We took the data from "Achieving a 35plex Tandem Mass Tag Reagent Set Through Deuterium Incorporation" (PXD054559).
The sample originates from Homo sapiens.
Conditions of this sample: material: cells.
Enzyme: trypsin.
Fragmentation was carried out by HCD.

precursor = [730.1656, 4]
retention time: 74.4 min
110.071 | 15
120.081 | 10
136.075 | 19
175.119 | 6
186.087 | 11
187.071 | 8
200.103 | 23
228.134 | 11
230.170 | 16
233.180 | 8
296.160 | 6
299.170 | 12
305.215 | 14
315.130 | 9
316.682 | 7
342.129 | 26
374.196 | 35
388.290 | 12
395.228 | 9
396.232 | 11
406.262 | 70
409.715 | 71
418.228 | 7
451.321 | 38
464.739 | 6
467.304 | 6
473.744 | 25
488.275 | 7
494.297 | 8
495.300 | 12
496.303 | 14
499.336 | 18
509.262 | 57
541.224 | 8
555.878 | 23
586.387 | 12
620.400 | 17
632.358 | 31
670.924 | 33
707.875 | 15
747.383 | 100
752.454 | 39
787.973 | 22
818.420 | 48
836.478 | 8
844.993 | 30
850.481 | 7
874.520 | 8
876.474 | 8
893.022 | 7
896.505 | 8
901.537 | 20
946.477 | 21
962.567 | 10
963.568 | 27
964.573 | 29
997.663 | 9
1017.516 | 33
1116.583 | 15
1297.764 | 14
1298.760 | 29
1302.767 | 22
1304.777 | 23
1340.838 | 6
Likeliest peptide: (+304.21)-TPEDAQAVINAYTEINK(+304.21)K(+304.21)
ID confidence: 0.99
Modified residues: a TMTpro tag on the N-terminus, a TMTpro tag on K17 and a TMTpro tag on K18
Molecular formula: C111[13C]21H216N26[15N]6O40
Error: -1.6 ppm
Intensity explained: 57%
Backbone bonds with an ion: 15 of 17
Source protein: La-related protein 7 (LARP7, Q4G0J3)
Species: Homo sapiens
Measured neutral mass: 2916.633 Da
Residues the ladder does not order: P2-E3, N16-K17
Identified fragments:
| m/z | ion |
|---|---|
| 451.321 | y1 |
| 997.663 | y3 |
| 499.336 | y3(2+) |
| 555.878 | y4(2+) |
| 620.400 | y5(2+) |
| 1340.838 | y6 |
| 670.924 | y6(2+) |
| 752.454 | y7(2+) |
| 787.973 | y8(2+) |
| 844.993 | y9(2+) |
| 901.537 | y10(2+) |
| 406.262 | b1 |
| 632.358 | b3 |
| 747.383 | b4 |
| 818.420 | b5 |
| 946.477 | b6 |
| 1017.516 | b7 |
| 1116.583 | b8 |
| 836.478 | y9-NH3(2+) |
| 893.022 | y10-NH3(2+) |
| 186.087 | internal-NA |
| 187.071 | internal-DA |
| 200.103 | internal-AQ |
| 228.134 | internal-IN |
| 299.170 | internal-QAV |
| 315.130 | internal-DAQ |
| 342.129 | internal-PED |
| 541.224 | internal-PEDAQ |
| 136.075 | imm(Y) |
| 305.215 | whole tag |